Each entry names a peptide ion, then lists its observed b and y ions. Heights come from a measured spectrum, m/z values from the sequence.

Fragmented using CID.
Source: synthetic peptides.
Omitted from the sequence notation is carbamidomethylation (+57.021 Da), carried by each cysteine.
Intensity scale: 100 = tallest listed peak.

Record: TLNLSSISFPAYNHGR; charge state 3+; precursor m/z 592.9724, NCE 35
175.119 (1) "y1+"
215.139 (41) "b2+"
232.140 (2) "y2+"
242.125 (1) "y4++"
329.182 (26) "b3+"
359.175 (1) "y6++"
369.199 (2) "y3+"
407.701 (18) "y7++"
442.266 (34) "b4+"
481.236 (23) "y8++"
483.242 (3) "y4+"
529.298 (14) "b5+"
581.294 (71) "y10++"
616.330 (5) "b6+"
624.810 (100) "y11++"
646.306 (2) "y5+"
717.343 (1) "y6+"
729.414 (4) "b7+"
773.388 (39) "b14++"
801.899 (1) "b15++"
814.395 (12) "y7+"
816.446 (5) "b8+"
961.464 (2) "y8+"
963.515 (1) "b9+"
1048.496 (3) "y9+"
1131.604 (1) "b11+"
1161.580 (1) "y10+"
1248.612 (1) "y11+"
1408.711 (1) "b13+"

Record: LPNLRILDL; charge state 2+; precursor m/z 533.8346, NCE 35
211.144 (3) "b2+"
247.129 (12) "y2+"
297.690 (1) "b5++"
315.203 (1) "y5++"
325.187 (3) "b3+"
354.232 (3) "b6++"
360.213 (1) "y3+"
410.774 (8) "b7++"
428.766 (2) "y7++"
438.271 (2) "b4+"
468.287 (49) "b8++"
473.297 (2) "y4+"
477.293 (100) "y8++"
594.372 (6) "b5+"
629.398 (7) "y5+"
707.456 (9) "b6+"
742.482 (4) "y6+"
820.540 (21) "b7+"
856.525 (18) "y7+"
935.567 (5) "b8+"
953.578 (7) "y8+"

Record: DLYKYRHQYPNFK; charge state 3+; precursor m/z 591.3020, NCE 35
229.118 (5) "b2+"
253.142 (1) "y4++"
294.181 (3) "y2+"
334.674 (1) "y5++"
342.174 (1) "b5++"
392.182 (2) "b3+"
398.703 (1) "y6++"
408.224 (1) "y3+"
420.224 (3) "b6++"
467.233 (6) "y7++"
488.754 (5) "b7++"
505.277 (13) "y4+"
520.277 (4) "b4+"
545.283 (7) "y8++"
626.815 (39) "y9++"
634.315 (7) "b9++"
668.340 (9) "y5+"
682.841 (11) "b10++"
683.340 (5) "b5+"
690.862 (74) "y10++"
739.862 (12) "b11++"
772.394 (100) "y11++"
796.399 (6) "y6+"
813.397 (39) "b12++"
828.936 (1) "y12++"
839.441 (3) "b6+"
933.458 (3) "y7+"
976.500 (2) "b7+"
1089.559 (1) "y8+"
1104.558 (1) "b8+"
1252.622 (1) "y9+"
1267.622 (1) "b9+"
1380.717 (1) "y10+"
1478.718 (1) "b11+"

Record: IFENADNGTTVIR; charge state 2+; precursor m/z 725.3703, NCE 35
261.160 (22) "b2+"
288.203 (34) "y2+"
387.271 (20) "y3+"
390.202 (16) "b3+"
438.233 (1) "y8++"
488.319 (42) "y4+"
504.245 (11) "b4+"
575.282 (30) "b5+"
589.367 (18) "y5+"
595.294 (41) "y11++"
646.388 (53) "y6+"
668.828 (32) "y12++"
690.309 (24) "b6+"
760.431 (46) "y7+"
804.352 (16) "b7+"
861.374 (12) "b8+"
875.458 (100) "y8+"
946.495 (56) "y9+"
962.421 (9) "b9+"
1060.538 (70) "y10+"
1063.469 (6) "b10+"
1162.537 (14) "b11+"
1189.581 (58) "y11+"
1275.622 (17) "b12+"
1336.649 (2) "y12+"

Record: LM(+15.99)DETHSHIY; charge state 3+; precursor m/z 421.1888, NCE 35
182.081 (45) "y1+"
216.616 (1) "y3++"
260.132 (1) "y4++"
261.127 (10) "b2+"
295.165 (25) "y2+"
328.661 (8) "y5++"
372.155 (7) "b6++"
376.154 (8) "b3+"
379.185 (61) "y6++"
432.224 (1) "y3+"
443.706 (8) "y7++"
484.201 (100) "b8++"
501.220 (91) "y8++"
505.196 (17) "b4+"
519.256 (13) "y4+"
540.743 (91) "b9++"
574.737 (85) "y9++"
606.244 (2) "b5+"
656.315 (3) "y5+"
743.303 (1) "b6+"
757.363 (1) "y6+"
830.335 (1) "b7+"
886.405 (1) "y7+"
967.394 (6) "b8+"

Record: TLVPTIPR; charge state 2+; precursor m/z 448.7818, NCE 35
175.119 (1) "y1+"
215.139 (34) "b2+"
243.655 (1) "y4++"
272.172 (1) "y2+"
292.182 (11) "y5++"
314.207 (47) "b3+"
341.716 (21) "y6++"
385.256 (1) "y3+"
398.258 (1) "y7++"
411.260 (1) "b4+"
486.303 (1) "y4+"
512.308 (1) "b5+"
583.356 (100) "y5+"
625.392 (1) "b6+"
682.425 (22) "y6+"
722.445 (1) "b7+"
795.509 (1) "y7+"

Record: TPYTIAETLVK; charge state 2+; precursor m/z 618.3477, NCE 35
199.108 (5) "b2+"
246.181 (4) "y2+"
359.265 (3) "y3+"
362.171 (19) "b3+"
387.242 (2) "y7++"
437.766 (1) "y8++"
460.313 (18) "y4+"
463.219 (17) "b4+"
519.297 (23) "y9++"
567.824 (66) "y10++"
576.303 (12) "b5+"
589.356 (25) "y5+"
647.340 (6) "b6+"
660.393 (100) "y6+"
773.477 (88) "y7+"
776.383 (6) "b7+"
874.524 (78) "y8+"
877.430 (4) "b8+"
990.514 (4) "b9+"
1037.588 (53) "y9+"
1089.583 (7) "b10+"
1134.641 (3) "y10+"

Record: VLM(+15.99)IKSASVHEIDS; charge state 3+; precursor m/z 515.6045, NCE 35
213.160 (6) "b2+"
221.077 (4) "y2+"
301.191 (1) "b5++"
334.161 (1) "y3+"
350.169 (1) "y6++"
360.195 (4) "b3+"
380.225 (1) "b7++"
393.685 (1) "y7++"
423.741 (3) "b8++"
429.204 (2) "y8++"
463.203 (13) "y4+"
472.720 (7) "y9++"
473.276 (6) "b9++"
473.279 (6) "b4+"
536.767 (2) "y10++"
541.805 (2) "b10++"
593.309 (6) "y11++"
600.262 (1) "y5+"
601.374 (2) "b5+"
606.326 (11) "b11++"
662.868 (34) "b12++"
666.827 (53) "y12++"
688.406 (3) "b6+"
699.331 (2) "y6+"
720.382 (100) "b13++"
723.369 (10) "y13++"
759.443 (1) "b7+"
786.363 (3) "y7+"
846.475 (4) "b8+"
857.400 (1) "y8+"
944.432 (1) "y9+"
945.544 (1) "b9+"
1072.527 (1) "y10+"
1082.603 (1) "b10+"
1211.645 (1) "b11+"